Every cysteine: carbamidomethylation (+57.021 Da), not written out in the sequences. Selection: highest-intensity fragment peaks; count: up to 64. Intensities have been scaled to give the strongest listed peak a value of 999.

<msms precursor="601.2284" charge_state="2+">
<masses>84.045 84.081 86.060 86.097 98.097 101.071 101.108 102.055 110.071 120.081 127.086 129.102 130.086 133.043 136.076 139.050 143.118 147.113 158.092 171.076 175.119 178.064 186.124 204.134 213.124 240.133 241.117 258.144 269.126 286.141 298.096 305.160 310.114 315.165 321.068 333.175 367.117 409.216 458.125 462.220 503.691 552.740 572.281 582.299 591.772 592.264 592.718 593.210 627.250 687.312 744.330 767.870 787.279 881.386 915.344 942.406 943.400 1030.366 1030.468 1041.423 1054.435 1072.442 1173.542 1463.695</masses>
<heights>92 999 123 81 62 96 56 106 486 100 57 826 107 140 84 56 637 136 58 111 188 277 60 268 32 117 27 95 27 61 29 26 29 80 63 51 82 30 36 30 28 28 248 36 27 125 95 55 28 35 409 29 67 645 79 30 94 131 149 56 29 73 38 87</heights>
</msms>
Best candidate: CCHGDYSFR - very strong
Modified residues: only the fixed ones
Theoretical neutral mass: 1200.4441 Da
Mass error: -1.5 ppm
Matched intensity: 32%
Bond coverage: 7 of 8
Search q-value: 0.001
Protein: Complement C1q tumor necrosis factor-related protein 3 (C1QTNF3, Q9BXJ4)
What each peak is: Imm-H at 110.071, Imm-F at 120.081, a1 at 133.043, Imm-Y at 136.076, y1-NH3 at 158.092, y1 at 175.119, y2-NH3 at 305.160, internal HGD at 310.114, b2 at 321.068, y3 at 409.216, b3 at 458.125, y4 at 572.281, precursor-NH3^2 at 592.718, y5 at 687.312, y6 at 744.330, y7 at 881.386, y8 at 1041.423

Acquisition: Organism: Homo sapiens. Sample conditions: material: cerebrospinal fluid. The protease here was trypsin. Spectra were acquired on Q Exactive. Peaks come from MaxQuant's processed lists, in which most multiply charged fragments are given as 1+.